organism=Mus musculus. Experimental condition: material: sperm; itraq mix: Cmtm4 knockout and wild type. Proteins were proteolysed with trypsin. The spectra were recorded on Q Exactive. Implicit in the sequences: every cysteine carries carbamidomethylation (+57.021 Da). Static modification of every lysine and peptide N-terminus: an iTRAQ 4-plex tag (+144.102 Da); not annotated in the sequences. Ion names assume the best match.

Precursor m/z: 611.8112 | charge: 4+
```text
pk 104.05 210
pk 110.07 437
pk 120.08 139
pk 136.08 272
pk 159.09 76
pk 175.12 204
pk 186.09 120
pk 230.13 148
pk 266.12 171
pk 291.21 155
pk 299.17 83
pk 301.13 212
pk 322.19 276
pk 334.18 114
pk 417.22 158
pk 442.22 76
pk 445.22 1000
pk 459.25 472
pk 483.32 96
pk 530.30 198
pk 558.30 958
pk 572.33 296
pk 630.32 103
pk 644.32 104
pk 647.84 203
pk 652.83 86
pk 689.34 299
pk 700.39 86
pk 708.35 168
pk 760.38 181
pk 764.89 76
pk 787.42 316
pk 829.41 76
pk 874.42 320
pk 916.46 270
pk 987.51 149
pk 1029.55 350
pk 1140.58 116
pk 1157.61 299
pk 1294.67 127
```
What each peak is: 175.12: y1+ +R | 322.19: y2+ +F | 459.25: y3+ +H | 230.13: y3++ | 572.33: y4+ +L | 700.39: y5+ +Q | 787.42: y6+ +S | 916.46: y7+ +E | 1029.55: y8+ +L | 1157.61: y9+ +Q | 1294.67: y10+ +H | 647.84: y10++ | 445.22: b3+ +DGQ | 558.30: b4+ +L | 689.34: b5+ +M | 760.38: b6+ +A | 874.42: b7+ +N | 987.51: b8+ +L | 644.32: b10++ +YH | 708.35: b11++ +Q | 764.89: b12++ +L | 829.41: b13++ +E | 442.22: y3-NH3+ | 1140.58: y9-NH3+ | 417.22: a3+ | 530.30: a4+ | 186.09: int(GQ) | 266.12: int(HQ) | 299.17: int(GQL) | 301.13: int(YH) | 104.05: immonium M | 110.07: immonium H | 120.08: immonium F | 136.08: immonium Y
Plausible peptides: {"DGQLMANLYHQLESQLHFR": 0.99}
Mods: only the fixed ones
Monoisotopic mass: 2443.2188 Da
Mass error: -1.3 ppm
Backbone bonds with an ion: 16 of 18
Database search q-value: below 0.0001
Organism: Mus musculus